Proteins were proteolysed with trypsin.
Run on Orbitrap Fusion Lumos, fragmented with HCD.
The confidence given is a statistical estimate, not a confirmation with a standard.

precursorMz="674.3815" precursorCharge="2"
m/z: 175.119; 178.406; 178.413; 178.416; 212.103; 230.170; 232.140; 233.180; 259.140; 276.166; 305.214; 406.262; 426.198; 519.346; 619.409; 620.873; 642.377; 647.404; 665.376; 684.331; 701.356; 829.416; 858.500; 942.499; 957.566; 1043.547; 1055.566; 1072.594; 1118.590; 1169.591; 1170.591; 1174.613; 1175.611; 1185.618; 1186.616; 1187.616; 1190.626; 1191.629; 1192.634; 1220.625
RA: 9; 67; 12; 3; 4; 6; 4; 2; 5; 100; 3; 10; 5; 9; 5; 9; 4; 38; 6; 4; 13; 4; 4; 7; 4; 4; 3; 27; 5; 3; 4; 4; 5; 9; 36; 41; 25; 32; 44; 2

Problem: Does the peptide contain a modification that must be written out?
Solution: Yes, as follows: a TMTpro tag on the N-terminus.

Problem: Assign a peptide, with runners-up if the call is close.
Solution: [TMTpro]-TLQPNVDTR
Probability correct: 0.99

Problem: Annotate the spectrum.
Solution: 276.166: y2, 647.404: b3, 1072.594: b7, 701.356: y6, 406.262: b1, 519.346: b2, 175.119: y1, 942.499: y8, 665.376: precursor-H2O^2+, 619.409: a3, 259.140: y2-NH3, 426.198: int PNVD, 858.500: b5, 684.331: y6-NH3, 212.103: int PN, 829.416: y7, 957.566: b6, 305.214: tag ion, 1055.566: b7-NH3

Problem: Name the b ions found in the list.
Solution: b1, b2, b3, b5, b6 and b7.

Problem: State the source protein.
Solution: Vacuolar protein-sorting-associated protein 25 (VPS25, Q9BRG1), residues 18 to 26.

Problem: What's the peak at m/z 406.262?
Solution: Peak m/z 406.262 -> b1: the first residue (T), charge 1+.